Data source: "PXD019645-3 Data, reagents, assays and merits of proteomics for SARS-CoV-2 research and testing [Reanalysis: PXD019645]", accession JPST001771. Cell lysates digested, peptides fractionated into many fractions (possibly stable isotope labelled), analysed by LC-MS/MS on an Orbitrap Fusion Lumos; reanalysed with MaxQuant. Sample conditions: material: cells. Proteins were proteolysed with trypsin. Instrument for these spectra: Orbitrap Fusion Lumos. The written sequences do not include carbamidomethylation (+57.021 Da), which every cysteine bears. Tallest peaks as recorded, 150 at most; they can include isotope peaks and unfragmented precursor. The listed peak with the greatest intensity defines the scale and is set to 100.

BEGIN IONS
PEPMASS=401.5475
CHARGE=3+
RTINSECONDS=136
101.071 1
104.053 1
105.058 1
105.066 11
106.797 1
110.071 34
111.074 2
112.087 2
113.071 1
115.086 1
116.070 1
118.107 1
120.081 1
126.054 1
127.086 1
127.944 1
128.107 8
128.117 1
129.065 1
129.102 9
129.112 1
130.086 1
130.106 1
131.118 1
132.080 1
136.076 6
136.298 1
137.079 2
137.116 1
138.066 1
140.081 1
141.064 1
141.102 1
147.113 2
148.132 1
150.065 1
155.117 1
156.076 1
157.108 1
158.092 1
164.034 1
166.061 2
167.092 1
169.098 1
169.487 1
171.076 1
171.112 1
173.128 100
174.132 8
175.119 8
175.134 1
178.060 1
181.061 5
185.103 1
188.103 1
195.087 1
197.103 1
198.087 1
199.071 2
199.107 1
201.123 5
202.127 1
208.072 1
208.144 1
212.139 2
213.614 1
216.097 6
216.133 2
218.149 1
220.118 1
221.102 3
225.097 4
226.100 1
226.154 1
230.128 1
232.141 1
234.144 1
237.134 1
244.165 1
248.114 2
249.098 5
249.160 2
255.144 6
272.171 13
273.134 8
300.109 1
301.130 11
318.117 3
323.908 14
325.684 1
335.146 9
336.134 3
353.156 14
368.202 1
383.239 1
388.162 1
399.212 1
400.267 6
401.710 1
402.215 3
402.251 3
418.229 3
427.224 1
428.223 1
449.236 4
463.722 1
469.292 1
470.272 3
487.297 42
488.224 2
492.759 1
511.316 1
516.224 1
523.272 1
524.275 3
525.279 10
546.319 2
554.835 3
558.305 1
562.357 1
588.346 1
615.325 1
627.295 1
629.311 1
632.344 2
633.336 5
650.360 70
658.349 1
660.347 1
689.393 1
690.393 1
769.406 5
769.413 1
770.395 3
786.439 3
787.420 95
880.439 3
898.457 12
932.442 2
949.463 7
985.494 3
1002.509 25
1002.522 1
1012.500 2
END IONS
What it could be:
#1 SISQHYSKPR | 99%
Calculated monoisotopic mass: 1201.6204 Da | Error: +0.2 ppm
Explained peaks: 173.128 = a2 | 787.420 = y6 | 650.360 = y5 | 487.297 = y4 | 110.071 = imm. H | 1002.509 = y8 | 353.156 = internal-SQH | 272.171 = y2 | 898.457 = y7-NH3 | 301.130 = internal-HY | 335.146 = internal-SQH-H2O | 174.132 = a2 iso1 | 175.119 = y1 | 273.134 = internal-HY-CO | 255.144 = y2-NH3 | 216.097 = internal-SQ | 136.076 = imm. Y | 633.336 = y5-NH3 | 201.123 = b2 | 449.236 = y7-H2O^2 | 470.272 = y4-NH3 | 770.395 = y6-NH3 | 632.344 = y5-H2O | 111.074 = imm. H iso1 | 216.133 = internal-SK | 112.087 = imm. R-NH3 | 157.108 = y1-H2O | 388.162 = internal-HYS | 769.413 = y6-H2O | 325.684 = y5^2 | 383.239 = y3-NH3 | 158.092 = y1-NH3 | 101.071 = imm. Q | 469.292 = y4-H2O | 198.087 = internal-SQ-H2O | 558.305 = y9^2 | 188.103 = internal-SQ-CO | 202.127 = b2 iso1 | 175.134 = a2 iso2 | 226.154 = internal-KP | 129.112 = imm. R